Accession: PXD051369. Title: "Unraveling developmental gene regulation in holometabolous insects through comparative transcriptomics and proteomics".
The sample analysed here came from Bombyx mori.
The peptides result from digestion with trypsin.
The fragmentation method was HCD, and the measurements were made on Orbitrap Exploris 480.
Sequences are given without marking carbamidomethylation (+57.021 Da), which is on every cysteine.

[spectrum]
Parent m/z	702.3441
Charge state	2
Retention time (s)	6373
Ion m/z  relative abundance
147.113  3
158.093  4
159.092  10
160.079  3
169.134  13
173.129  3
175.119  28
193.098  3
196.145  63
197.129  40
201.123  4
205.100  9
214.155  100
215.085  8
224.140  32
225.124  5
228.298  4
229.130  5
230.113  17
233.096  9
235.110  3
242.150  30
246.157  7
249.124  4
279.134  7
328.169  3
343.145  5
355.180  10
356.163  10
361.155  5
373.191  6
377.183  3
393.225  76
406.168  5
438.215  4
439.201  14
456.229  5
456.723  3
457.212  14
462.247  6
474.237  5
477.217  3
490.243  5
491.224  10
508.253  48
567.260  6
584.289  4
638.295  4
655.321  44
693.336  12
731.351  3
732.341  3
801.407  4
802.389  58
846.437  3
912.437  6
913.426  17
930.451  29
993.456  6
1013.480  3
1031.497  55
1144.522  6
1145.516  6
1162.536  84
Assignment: QIMTQFFN[+0.9840]FAR (confidence 99%)
Modifications: deamidation on N8
Formula: C65H94N16O17S
Monoisotopic mass: 1402.6704 Da
Mass error: +2.3 ppm
Explained intensity: 79%
Backbone bonds with an ion: 9 of 10
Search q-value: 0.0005
Neutral mass: 1402.674 Da
Assignments: 158.09 y1-NH3+, 175.12 y1+, 205.10 int. MT-CO, 214.16 a2+, 215.09 int. MT-H2O, 224.14 b2-H2O+, 225.12 b2-NH3+, 229.13 y2-NH3+, 230.11 int. TQ, 233.10 int. MT, 242.15 b2+, 246.16 y2+, 343.15 int. MTQ-H2O, 355.18 b3-H2O+, 356.16 b3-NH3+, 361.16 int. MTQ, 373.19 b3+, 377.18 int. TQF, 393.23 y3+, 456.23 b4-H2O+, 457.21 b4-NH3+, 474.24 b4+, 490.24 y4-H2O+, 491.22 y4-NH3+, 508.25 y4+, 584.29 b5-H2O+, 638.30 y5-NH3+, 655.32 y5+, 693.34 precursor-H2O++, 731.35 b6-H2O+, 732.34 b6-NH3+, 802.39 y6+, 913.43 y7-NH3+, 930.45 y7+, 993.46 b8-H2O+, 1013.48 y8-H2O+, 1031.50 y8+, 1144.52 y9-H2O+, 1145.52 y9-NH3+, 1162.54 y9+